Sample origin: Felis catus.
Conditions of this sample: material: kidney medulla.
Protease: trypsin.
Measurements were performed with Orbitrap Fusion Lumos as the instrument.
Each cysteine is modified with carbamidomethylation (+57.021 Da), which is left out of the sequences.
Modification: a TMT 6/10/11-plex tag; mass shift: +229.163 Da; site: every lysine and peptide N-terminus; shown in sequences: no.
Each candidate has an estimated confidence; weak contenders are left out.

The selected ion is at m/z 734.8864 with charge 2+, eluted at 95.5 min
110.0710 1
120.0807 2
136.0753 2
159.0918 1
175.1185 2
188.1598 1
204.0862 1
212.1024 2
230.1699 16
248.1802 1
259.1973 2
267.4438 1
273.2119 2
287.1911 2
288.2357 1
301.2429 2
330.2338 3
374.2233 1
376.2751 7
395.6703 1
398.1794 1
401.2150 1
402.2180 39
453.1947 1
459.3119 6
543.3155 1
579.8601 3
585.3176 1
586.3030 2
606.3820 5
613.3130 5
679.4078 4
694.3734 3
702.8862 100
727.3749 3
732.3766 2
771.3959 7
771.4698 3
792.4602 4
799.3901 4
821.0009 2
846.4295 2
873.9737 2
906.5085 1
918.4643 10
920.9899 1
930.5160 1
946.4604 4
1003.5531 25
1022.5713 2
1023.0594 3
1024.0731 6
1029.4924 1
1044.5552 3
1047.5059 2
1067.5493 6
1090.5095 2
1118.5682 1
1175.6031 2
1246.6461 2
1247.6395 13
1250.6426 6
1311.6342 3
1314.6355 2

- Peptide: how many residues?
  Number of residues: 8.

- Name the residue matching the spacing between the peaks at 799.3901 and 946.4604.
  The observed gap, 147.0703, agrees with the residue mass of phenylalanine (F), 147.0684.

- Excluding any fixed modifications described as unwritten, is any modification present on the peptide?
  Yes (oxidation on M7).

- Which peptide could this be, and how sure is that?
  #1 GDPNWFM(ox)K | confident

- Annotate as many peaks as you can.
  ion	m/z
imm. F	120.08
imm. W	159.09
cleaved tag	230.17
a1	259.20
b1	287.19
a2	374.22
y1	376.28
internal PNW	398.18
b2	402.22
y2-CH4SO	459.31
a4	585.32
y3-CH4SO	606.38
b4	613.31
precursor-CH4SO^2	702.89
a5	771.40
y4-CH4SO	792.46
b5	799.39
a6	918.46
b6	946.46
y6-CH4SO	1003.55
b7-CH4SO	1029.49
y6	1067.55

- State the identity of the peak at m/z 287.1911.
  The peak at m/z 287.1911 comes from b1, that is, the first residue (G), charge 1+.

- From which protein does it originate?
  Transgelin (TAGLN, A0ABI8ADB1), residues 176 to 183.